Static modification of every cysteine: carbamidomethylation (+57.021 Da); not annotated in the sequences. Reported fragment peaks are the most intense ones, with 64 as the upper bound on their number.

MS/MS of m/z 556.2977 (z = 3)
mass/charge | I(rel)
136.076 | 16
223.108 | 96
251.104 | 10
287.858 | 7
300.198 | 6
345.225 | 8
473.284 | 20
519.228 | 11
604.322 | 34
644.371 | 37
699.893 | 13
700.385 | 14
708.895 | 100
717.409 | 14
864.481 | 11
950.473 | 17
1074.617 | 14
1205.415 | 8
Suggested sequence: SYEGRPLFIMQLGR
Assignment confidence: 99%
Runners-up: n/a
Chemical formula: C75H119N21O20S | Error: +3.1 ppm | Bonds covered: 8 of 13 | Protein match: Carboxypeptidase A6 (Cpa6, Q5U901)
Assigned peaks: y_3 345.225, y_4 473.284, y_5 604.322, y_6 717.409, y_7 864.481, y_9 1074.617, y_11++ 644.371, y_12++ 708.895, b_2 251.104, b_8 950.473, y_6-NH3 700.385, y_12-H2O++ 699.893, a_2 223.108, Imm-Y 136.076

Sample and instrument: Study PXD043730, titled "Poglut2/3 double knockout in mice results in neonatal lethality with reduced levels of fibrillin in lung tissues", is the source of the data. Organism(s): Mus musculus. Enzymatic digestion was performed using trypsin. The instrument in this experiment was Q Exactive; ions were fragmented by HCD.